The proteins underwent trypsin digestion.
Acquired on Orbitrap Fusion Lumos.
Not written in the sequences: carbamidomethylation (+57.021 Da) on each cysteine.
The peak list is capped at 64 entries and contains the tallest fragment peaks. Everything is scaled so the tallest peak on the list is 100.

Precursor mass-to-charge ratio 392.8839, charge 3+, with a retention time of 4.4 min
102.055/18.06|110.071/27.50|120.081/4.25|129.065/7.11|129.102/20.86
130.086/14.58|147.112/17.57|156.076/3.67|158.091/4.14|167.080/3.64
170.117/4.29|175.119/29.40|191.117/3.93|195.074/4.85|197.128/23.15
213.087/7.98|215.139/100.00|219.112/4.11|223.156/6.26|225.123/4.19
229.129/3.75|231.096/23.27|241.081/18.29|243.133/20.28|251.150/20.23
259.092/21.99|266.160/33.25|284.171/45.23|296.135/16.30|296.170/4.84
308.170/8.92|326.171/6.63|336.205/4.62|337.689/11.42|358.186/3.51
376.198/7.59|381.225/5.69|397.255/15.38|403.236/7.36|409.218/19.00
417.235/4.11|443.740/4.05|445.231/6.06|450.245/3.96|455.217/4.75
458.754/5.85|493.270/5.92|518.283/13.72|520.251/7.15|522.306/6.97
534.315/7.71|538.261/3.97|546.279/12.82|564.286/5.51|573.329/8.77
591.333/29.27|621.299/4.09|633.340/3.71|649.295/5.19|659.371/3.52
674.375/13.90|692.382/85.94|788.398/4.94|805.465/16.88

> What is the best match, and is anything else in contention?
LEEITGHLHK
Match confidence: 99%
Alternative assignments: none found

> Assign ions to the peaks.
215.139 = a2, 692.382 = y6, 284.171 = y2, 266.160 = y2-H2O, 591.333 = y5, 110.071 = imm(H), 231.096 = int(EE-CO), 259.092 = int(EE), 129.102 = y1-H2O, 243.133 = b2, 251.150 = int(HL), 409.218 = int(ITGH), 241.081 = int(EE-H2O), 102.055 = imm(E), 147.112 = y1, 805.465 = y7, 296.135 = int(TGH), 397.255 = y3, 130.086 = y1-NH3, 674.375 = y6-H2O, 337.689 = y6-H2O++, 308.170 = int(GHL), 534.315 = y4, 403.236 = y7++, 223.156 = int(HL-CO), 445.231 = int(GHLH), 458.754 = y8-H2O++, 296.170 = y5++, 225.123 = b2-H2O

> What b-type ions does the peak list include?
b2.

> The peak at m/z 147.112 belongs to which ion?
The identity of the m/z 147.112 peak is y1: the last residue (K), charge 1+.

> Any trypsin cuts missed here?
No missed cleavages.

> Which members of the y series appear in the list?
y1, y2, y3, y4, y5, y6 and y7.